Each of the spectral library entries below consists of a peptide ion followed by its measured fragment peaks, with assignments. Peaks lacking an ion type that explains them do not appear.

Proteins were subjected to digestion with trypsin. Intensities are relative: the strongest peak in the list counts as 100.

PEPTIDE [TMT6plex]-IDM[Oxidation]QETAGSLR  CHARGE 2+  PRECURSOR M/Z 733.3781
158.092[4] [y1-NH3]
175.119[18] [y1]
230.170[49] [intact tag]
315.259[15] [a1]
343.254[11] [b1]
430.286[9] [a2]
458.281[27] [b2]
503.296[6] [y5]
541.318[4] [b3-CH4SO]
604.339[7] [y6]
669.376[4] [b4-CH4SO]
701.379[100] [precursor-CH4SO²⁺]
798.419[8] [b5-CH4SO]
861.443[4] [y8]
899.465[3] [b6-CH4SO]
944.478[22] [y9-CH4SO]
1027.522[4] [b8-CH4SO]
1059.501[10] [y10-CH4SO]
Estimated probability: 0.99

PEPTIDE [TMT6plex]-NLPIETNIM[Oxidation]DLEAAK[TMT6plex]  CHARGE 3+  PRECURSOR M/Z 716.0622
216.098[11] [internal-TN]
230.170[73] [intact tag]
263.069[21] [internal-M[Oxidation]D]
344.212[30] [b1]
376.153[19] [internal-IM[Oxidation]D]
376.275[100] [y1]
429.302[20] [a2]
447.312[64] [y2]
457.296[90] [b2]
518.349[73] [y3]
629.383[13] [y4-H2O]
647.391[52] [y4]
667.433[55] [b4]
760.475[14] [y5]
796.475[49] [b5]
875.502[17] [y6]
897.523[12] [b6]
1011.564[31] [b7]
Estimated probability: 0.90